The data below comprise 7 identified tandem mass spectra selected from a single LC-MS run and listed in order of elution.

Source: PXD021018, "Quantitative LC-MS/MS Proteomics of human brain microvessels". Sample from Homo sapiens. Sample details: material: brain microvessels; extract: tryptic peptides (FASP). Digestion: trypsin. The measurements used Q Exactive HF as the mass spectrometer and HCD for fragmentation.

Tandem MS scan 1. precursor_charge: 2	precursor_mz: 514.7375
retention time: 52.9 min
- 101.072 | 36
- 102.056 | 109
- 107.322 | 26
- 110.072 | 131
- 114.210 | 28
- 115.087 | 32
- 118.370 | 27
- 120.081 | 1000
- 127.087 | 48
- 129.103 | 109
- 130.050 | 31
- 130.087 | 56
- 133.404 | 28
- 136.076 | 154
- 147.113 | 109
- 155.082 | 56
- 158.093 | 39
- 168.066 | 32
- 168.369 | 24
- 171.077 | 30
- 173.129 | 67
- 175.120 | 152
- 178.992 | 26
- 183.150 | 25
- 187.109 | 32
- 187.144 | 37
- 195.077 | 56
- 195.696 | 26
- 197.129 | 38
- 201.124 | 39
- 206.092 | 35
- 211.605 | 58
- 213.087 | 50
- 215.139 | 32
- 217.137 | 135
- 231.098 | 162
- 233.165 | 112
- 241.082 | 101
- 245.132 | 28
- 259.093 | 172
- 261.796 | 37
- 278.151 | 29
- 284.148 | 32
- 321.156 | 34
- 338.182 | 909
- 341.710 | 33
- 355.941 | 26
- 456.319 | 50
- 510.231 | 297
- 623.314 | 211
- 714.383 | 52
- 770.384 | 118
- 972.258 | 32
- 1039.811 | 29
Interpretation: EEFLGDYR, 99%
Calculated mass: 1027.4611 Da; Measured neutral mass: 1027.460 Da
Interpreted peaks: y(1)+ at 175.120; y(2)+ at 338.182; y(4)+ at 510.231; y(5)+ at 623.314; y(6)+ at 770.384; b(2)+ at 259.093; y(1)-NH3+ at 158.093; y(2)-NH3+ at 321.156; b(2)-H2O+ at 241.082; a(1)+ at 102.056; a(2)+ at 231.098; imm(F) at 120.081; imm(Y) at 136.076

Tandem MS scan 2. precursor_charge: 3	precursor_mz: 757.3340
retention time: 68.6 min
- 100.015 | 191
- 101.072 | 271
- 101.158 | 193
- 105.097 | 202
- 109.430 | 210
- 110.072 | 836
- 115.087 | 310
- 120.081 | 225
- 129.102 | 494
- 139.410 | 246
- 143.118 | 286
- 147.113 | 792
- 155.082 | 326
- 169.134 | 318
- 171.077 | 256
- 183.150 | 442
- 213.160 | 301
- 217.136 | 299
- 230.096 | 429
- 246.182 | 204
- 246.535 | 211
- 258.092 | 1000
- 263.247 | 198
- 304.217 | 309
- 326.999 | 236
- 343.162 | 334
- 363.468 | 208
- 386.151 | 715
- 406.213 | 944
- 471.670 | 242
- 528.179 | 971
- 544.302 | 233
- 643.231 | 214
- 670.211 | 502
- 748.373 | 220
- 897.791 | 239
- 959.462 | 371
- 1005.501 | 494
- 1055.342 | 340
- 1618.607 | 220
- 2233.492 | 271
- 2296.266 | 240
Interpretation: PC(cam)QPC(cam)HC(cam)DPIGSLNEVC(cam)VK, 99%
Calculated mass: 2268.9748 Da; Measured neutral mass: 2268.980 Da
Interpreted peaks: y(1)+ at 147.113; y(2)+ at 246.182; y(3)+ at 406.213; y(6)+ at 748.373; y(9)+ at 1005.501; b(2)+ at 258.092; b(3)+ at 386.151; b(5)+ at 643.231; b(8)+ at 1055.342; b(8)++ at 528.179; y(1)-H2O+ at 129.102; a(2)+ at 230.096; int(NEV) at 343.162; int(PC(cam)HC(cam)D) at 670.211; imm(Q) at 101.072; imm(H) at 110.072

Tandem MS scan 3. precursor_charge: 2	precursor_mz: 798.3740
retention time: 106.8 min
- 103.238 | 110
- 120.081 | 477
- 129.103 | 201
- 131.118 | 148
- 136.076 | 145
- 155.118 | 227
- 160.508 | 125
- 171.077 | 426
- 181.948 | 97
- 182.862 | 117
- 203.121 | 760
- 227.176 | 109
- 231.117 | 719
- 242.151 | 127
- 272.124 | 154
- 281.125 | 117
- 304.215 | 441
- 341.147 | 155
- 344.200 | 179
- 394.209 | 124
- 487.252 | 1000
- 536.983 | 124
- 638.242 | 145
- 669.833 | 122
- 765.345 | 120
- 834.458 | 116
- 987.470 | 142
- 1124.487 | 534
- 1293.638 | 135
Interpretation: VMLQPFDYDPNEK, 90%
Calculated mass: 1594.7337 Da; Measured neutral mass: 1594.733 Da
Interpreted peaks: y(4)+ at 487.252; y(6)+ at 765.345; y(9)+ at 1124.487; b(2)+ at 231.117; b(3)+ at 344.200; y(1)-H2O+ at 129.103; a(2)+ at 203.121; int(LQ) at 242.151; int(PNE) at 341.147; int(PFDYD) at 638.242; imm(F) at 120.081; imm(Y) at 136.076

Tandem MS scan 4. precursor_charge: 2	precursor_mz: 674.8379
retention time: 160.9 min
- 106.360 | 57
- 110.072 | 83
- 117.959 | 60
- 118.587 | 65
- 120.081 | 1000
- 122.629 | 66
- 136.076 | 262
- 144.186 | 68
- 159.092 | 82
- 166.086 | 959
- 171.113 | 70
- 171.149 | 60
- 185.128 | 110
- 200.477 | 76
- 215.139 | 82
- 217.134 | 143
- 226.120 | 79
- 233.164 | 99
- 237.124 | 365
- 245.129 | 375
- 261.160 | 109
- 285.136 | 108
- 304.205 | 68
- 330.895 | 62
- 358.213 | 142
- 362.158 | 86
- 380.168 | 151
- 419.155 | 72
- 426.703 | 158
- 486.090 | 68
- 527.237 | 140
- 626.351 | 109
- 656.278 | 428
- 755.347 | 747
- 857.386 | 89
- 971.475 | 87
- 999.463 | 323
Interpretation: NQHFEVPFIAF, 99%
Calculated mass: 1347.6612 Da; Measured neutral mass: 1347.661 Da
Interpreted peaks: y(1)+ at 166.086; y(2)+ at 237.124; b(3)+ at 380.168; b(4)+ at 527.237; b(5)+ at 656.278; b(6)+ at 755.347; b(7)++ at 426.703; b(8)+ at 999.463; b(3)-H2O+ at 362.158; a(8)+ at 971.475; int(IA) at 185.128; int(PF-CO) at 217.134; int(FI-CO) at 233.164; int(PF) at 245.129; int(FI) at 261.160; int(HF) at 285.136; int(PFI) at 358.213; imm(H) at 110.072; imm(F) at 120.081

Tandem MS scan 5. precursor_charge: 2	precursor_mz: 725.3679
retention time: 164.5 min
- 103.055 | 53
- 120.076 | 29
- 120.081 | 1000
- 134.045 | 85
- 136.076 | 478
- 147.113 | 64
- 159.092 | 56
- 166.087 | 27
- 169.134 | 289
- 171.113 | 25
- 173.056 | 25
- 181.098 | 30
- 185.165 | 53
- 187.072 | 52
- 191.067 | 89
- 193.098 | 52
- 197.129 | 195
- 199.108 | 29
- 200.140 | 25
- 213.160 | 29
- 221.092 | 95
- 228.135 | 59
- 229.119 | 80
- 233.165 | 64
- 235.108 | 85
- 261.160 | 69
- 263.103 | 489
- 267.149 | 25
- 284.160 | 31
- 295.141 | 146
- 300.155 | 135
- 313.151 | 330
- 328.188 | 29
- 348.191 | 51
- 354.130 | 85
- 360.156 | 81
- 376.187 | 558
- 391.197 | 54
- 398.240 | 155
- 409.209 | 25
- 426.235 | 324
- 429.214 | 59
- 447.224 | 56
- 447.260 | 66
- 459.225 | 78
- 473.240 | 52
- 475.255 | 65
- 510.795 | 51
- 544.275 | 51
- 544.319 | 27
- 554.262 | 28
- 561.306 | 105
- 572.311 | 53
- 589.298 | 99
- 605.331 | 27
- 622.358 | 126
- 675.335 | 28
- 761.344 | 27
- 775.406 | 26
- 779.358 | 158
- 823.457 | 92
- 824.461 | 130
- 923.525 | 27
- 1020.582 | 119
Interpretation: FDLVPVPTNLYGD, 99%
Calculated mass: 1448.7187 Da; Measured neutral mass: 1448.721 Da
Interpreted peaks: y(1)+ at 134.045; y(2)+ at 191.067; y(3)+ at 354.130; y(7)+ at 779.358; b(2)+ at 263.103; b(3)+ at 376.187; b(4)+ at 475.255; b(5)+ at 572.311; y(2)-H2O+ at 173.056; y(7)-H2O+ at 761.344; a(2)+ at 235.108; a(3)+ at 348.191; a(4)+ at 447.260; int(VP-CO) at 169.134; int(PT-CO) at 171.113; int(PT-H2O) at 181.098; int(LV-CO) at 185.165; int(YG-CO) at 193.098; int(VP) at 197.129; int(PT) at 199.108; int(NL-CO) at 200.140; int(LV) at 213.160; int(YG) at 221.092; int(NL) at 228.135; int(DL) at 229.119; int(PTN-H2O) at 295.141; int(PTN) at 313.151; int(DLV) at 328.188; int(NLY) at 391.197; int(PTNL) at 426.235; int(PTNLY) at 589.298; int(PVPTNL) at 622.358; imm(F) at 120.081; imm(Y) at 136.076

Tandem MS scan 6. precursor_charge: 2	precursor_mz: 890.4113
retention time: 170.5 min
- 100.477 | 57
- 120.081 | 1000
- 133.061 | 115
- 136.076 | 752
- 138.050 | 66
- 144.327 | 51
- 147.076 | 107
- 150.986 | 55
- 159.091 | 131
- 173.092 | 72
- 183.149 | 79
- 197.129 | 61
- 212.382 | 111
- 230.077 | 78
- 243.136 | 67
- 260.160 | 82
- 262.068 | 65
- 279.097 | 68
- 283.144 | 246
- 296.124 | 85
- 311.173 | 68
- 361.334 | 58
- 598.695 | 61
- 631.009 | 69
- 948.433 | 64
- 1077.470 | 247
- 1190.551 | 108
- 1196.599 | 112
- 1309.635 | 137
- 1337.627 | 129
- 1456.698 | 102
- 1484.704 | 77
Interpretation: RGNNPFFDELFFYN, 90%
Calculated mass: 1778.8053 Da; Measured neutral mass: 1778.808 Da
Interpreted peaks: y(1)+ at 133.061; y(2)+ at 296.124; b(8)+ at 948.433; b(9)+ at 1077.470; b(10)+ at 1190.551; b(11)+ at 1337.627; b(12)+ at 1484.704; y(2)-NH3+ at 279.097; a(11)+ at 1309.635; a(12)+ at 1456.698; int(EL) at 243.136; imm(F) at 120.081; imm(Y) at 136.076

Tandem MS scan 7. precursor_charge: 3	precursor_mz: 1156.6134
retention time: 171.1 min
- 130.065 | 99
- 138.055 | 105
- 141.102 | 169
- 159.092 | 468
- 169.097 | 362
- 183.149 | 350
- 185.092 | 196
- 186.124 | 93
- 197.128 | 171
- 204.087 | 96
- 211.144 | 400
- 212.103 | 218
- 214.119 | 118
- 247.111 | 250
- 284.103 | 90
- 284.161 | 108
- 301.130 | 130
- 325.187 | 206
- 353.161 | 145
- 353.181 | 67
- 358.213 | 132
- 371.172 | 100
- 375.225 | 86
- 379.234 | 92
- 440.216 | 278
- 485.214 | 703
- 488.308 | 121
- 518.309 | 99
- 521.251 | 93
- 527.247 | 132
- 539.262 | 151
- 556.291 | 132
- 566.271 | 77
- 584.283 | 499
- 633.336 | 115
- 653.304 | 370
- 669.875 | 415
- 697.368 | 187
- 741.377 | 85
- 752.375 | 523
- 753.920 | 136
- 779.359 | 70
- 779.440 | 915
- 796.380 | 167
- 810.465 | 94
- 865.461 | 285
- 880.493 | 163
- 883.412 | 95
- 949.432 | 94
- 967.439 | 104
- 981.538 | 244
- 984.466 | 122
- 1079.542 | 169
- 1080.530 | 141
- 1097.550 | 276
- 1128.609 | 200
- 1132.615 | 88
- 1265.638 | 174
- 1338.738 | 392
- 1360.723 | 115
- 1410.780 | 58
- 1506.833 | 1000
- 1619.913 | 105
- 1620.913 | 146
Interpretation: LTSPNLDNELPAPSWNVLPAPLFTTPGHLLDK, 90%
Calculated mass: 3466.8137 Da; Measured neutral mass: 3466.818 Da
Interpreted peaks: y(3)+ at 375.225; y(4)+ at 488.308; y(7)+ at 779.440; y(8)+ at 880.493; y(9)+ at 981.538; y(10)+ at 1128.609; y(12)+ at 1338.738; y(12)++ at 669.875; y(14)+ at 1506.833; y(14)++ at 753.920; y(15)+ at 1619.913; y(15)++ at 810.465; b(7)+ at 741.377; b(9)+ at 984.466; b(10)+ at 1097.550; b(12)+ at 1265.638; y(10)-NH3++ at 556.291; b(2)-H2O+ at 197.128; b(3)-H2O+ at 284.161; b(9)-NH3+ at 967.439; b(10)-H2O+ at 1079.542; b(10)-NH3+ at 1080.530; int(PA-CO) at 141.102; int(PA) at 169.097; int(LP-CO) at 183.149; int(SP) at 185.092; int(NV-CO) at 186.124; int(LP) at 211.144; int(PN) at 212.103; int(NV) at 214.119; int(WN) at 301.130; int(PNL) at 325.187; int(PSW-H2O) at 353.161; int(PAPS) at 353.181; int(PLF) at 358.213; int(PSW) at 371.172; int(LPAP) at 379.234; int(PNLD) at 440.216; int(PSWN) at 485.214; int(PGHLL) at 518.309; int(PAPSW) at 539.262; int(PSWNV) at 584.283; int(PGHLLD) at 633.336; int(PAPSWN) at 653.304; int(PSWNVL) at 697.368; imm(W) at 159.092; y(15)+ isotope at 1620.913